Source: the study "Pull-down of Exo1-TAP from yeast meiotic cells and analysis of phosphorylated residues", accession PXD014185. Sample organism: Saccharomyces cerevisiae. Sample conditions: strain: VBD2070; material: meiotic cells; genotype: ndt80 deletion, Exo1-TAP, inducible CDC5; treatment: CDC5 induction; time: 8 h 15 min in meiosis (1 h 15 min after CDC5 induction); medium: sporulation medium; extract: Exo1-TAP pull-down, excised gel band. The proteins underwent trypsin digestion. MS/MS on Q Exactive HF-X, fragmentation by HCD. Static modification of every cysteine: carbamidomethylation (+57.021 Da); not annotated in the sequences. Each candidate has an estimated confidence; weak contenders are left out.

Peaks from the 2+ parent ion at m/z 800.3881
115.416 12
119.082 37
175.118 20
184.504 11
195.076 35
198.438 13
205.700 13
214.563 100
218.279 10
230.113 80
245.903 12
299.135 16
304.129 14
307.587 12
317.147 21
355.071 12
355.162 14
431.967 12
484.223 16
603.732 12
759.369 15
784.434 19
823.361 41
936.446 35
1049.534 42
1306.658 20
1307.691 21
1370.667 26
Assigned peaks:
230.113,b(2)
299.135,b(3)-H2O
317.147,b(3)
759.369,y(7)-CH4SO
823.361,y(7)
936.446,y(8)
1049.534,y(9)
1306.658,y(12)-CH4SO
1370.667,y(12)
Proposed peptide: TQSSFLLDSQQM[Oxidation]AK - 0.90
Calculated mass: 1598.7610 Da | Mass error: +0.4 ppm | Share of listed intensity explained: 43% | Cleavages seen: 5 of 13 | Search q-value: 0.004 | Source protein: MutS protein homolog 5 (MSH5, Q12175) | Organism: Saccharomyces cerevisiae | Residues the ladder does not order: T1-Q2, S4-F5, D8-K14